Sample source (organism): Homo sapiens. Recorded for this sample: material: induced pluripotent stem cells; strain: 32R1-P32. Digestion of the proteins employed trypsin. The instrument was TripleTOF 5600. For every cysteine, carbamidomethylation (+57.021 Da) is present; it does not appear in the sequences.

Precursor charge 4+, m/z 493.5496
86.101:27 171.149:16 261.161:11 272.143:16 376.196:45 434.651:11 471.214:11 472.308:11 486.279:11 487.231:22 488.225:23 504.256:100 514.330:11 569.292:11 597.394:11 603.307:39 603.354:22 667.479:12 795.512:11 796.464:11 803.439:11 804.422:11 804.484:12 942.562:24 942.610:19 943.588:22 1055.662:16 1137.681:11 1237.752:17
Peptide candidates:
- VVNKLIQFLISLVQSNR | fairly high
PTMs: none
Elemental formula: C90H155N25O24
Theoretical neutral mass: 1970.1677 Da
Mass error: +0.8 ppm
Share of listed intensity explained: 43%
Cleavages seen: 5 of 16
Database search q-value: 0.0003
From protein: Heat shock factor protein 1 (HSF1, Q00613)
Position in protein: 185-201
Species: Homo sapiens
Observed mass: 1970.169 Da
Order taken from the database: V1-Q7, F8-L9, S11-V13, S15-R17
Ions assigned:
86.101 27 unknown
171.149 16 a2
261.161 11 internal FL
272.143 16 unknown
376.196 45 y3
434.651 11 unknown
471.214 11 unknown
472.308 11 unknown
486.279 11 unknown
487.231 22 y4-NH3
488.225 23 unknown
504.256 100 y4
514.330 11 unknown
569.292 11 unknown
597.394 11 unknown
603.307 39 unknown
603.354 22 unknown
667.479 12 unknown
795.512 11 b7
796.464 11 unknown
803.439 11 y7
804.422 11 unknown
804.484 12 unknown
942.562 24 unknown
942.610 19 unknown
943.588 22 unknown
1055.662 16 b9
1137.681 11 unknown
1237.752 17 b11-H2O